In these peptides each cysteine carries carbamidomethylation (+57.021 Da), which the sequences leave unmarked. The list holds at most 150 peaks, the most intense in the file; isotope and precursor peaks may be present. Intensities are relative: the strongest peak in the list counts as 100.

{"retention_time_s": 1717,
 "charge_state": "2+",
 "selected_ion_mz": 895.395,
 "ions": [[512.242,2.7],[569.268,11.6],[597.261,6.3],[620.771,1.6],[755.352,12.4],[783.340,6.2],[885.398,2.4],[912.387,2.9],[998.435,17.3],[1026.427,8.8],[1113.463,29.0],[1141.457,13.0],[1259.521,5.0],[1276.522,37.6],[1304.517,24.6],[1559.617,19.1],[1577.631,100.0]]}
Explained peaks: [(597.261, "y5"), (783.340, "y6"), (912.387, "y7"), (1026.427, "y8"), (1141.457, "y9"), (1304.517, "y10"), (1577.631, "y12"), (1559.617, "y12-H2O")]
Proposed sequence: LVSWYDNEWGYSN[+0.9840]R, 0.90
Intensity explained: 60%
Bond coverage: 7 of 13
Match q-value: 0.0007
Neutral mass: 1788.775 Da

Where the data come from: The sample originates from Arabidopsis thaliana. The sample: material: rosette leaf, StrepTactin affinity eluate. Cleaved with trypsin. MS/MS acquired on Q Exactive.